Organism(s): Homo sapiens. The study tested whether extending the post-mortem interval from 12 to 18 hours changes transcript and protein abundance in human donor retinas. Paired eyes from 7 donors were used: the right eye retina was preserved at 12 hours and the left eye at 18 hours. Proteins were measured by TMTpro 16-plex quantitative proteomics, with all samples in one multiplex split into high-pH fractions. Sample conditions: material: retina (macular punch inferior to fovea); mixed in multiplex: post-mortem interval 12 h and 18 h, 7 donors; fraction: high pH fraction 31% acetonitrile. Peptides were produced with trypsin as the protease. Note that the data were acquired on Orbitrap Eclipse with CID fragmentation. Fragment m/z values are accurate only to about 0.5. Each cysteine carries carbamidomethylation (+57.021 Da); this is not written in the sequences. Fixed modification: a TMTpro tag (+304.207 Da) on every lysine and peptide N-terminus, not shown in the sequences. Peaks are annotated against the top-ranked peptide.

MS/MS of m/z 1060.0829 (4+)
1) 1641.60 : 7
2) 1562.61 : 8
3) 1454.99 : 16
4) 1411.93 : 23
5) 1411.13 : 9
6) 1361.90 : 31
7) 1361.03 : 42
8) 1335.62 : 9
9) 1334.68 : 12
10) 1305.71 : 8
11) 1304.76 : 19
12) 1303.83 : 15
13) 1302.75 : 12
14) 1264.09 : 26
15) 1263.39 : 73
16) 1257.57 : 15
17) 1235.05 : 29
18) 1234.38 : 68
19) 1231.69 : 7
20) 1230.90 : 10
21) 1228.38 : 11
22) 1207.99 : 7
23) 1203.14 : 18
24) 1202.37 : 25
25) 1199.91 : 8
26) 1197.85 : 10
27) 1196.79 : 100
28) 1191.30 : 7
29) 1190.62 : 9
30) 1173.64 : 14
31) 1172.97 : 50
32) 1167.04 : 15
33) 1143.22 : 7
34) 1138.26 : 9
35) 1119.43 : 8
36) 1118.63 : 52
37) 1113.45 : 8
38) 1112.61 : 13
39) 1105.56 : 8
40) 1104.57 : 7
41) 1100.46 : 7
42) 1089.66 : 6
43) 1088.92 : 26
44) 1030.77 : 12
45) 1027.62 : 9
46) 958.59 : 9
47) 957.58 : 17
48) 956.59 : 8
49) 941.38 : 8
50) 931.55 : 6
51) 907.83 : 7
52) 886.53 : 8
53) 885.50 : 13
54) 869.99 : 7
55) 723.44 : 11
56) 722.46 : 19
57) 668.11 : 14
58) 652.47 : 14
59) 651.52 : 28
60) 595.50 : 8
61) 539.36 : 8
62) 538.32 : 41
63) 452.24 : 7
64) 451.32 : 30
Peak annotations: 451.32 y1 +K, 538.32 y2 +S, 651.52 y3 +I, 722.46 y4 +A, 885.50 y5 +Y, 956.59 y6 +A, 1027.62 y7 +A, 1089.66 y18^2, 1235.05 y29^3, 931.55 b6, 595.50 b8^2 +EE, 1302.75 b9 +I, 1030.77 b13^2, 1202.37 b16^2 +DDL, 1230.90 b17^2 +G, 1361.03 b19^2 +FI, 1454.99 b21^2 +TS, 1562.61 b23^2 +SQ, 1641.60 b25^2 +SA, 452.24 y1 13C, 539.36 y2 13C, 652.47 y3 13C, 723.44 y4 13C, 886.53 y5 13C
What it could be:
#1 VMPSLVEEIPLDKDDLGFITSSQSAAYAISK	99%
PTMs: only the fixed ones; Monoisotopic mass: 4236.3061 Da; Precursor mass error: -0.9 ppm; Bonds covered: 17 of 30; Measured neutral mass: 4236.302 Da; Peptide ends: one end was not made by the enzyme; Stretches of unproven order: V1-M2, P3-V6, P10-K13, D14-L16, F18-I19, T20-S21, S22-Q23